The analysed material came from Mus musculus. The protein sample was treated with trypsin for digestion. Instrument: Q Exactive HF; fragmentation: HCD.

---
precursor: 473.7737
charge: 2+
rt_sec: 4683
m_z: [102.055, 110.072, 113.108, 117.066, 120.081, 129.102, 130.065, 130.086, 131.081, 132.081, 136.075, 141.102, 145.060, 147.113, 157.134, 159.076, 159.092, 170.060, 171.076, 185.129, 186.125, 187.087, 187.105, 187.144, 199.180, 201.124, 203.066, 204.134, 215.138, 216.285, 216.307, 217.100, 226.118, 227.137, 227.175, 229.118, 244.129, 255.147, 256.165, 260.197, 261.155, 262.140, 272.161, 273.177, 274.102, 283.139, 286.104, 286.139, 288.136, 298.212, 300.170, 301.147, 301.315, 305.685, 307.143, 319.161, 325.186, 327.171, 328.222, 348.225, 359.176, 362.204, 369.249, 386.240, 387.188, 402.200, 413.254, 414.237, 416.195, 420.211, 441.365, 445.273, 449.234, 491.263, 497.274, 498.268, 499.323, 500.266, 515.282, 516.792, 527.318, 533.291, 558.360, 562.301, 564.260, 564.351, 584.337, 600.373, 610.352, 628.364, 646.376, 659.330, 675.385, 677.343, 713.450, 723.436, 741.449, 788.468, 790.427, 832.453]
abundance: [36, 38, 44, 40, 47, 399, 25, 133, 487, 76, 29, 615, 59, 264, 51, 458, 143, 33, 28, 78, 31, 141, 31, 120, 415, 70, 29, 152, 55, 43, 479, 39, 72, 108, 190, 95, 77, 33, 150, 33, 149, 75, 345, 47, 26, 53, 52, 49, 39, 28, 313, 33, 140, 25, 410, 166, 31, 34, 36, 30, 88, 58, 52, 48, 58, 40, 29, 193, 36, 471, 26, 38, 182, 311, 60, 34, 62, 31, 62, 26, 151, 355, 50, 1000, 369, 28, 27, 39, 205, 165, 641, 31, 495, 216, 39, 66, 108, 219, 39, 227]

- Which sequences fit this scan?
  SALIAALCGK
Assignment confidence: 99%

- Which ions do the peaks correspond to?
  y1 +K	147.113
y2 +G	204.134
y3 +C	307.143
y5 +AL	491.263
y6 +A	562.301
y7 +I	675.385
y8 +L	788.468
b2 +SA	159.076
b3 +L	272.161
b6 +IAA	527.318
y1-H2O	129.102
y1-NH3	130.086
y2-H2O	186.125
y2-NH3	187.105
a2	131.081
a6	499.323
int. IAA	256.165
int. ALC	288.136
int. ALI	298.212
int. AALC	359.176
int. ALIA	369.249
Further peaks fit a co-eluting peptide: IWILTGDK (2+, m/z 473.27): y2 262.140, b2 300.170, y3 319.161, b3 413.254, y4 420.211, y5 533.291, y6 646.376, y7 832.453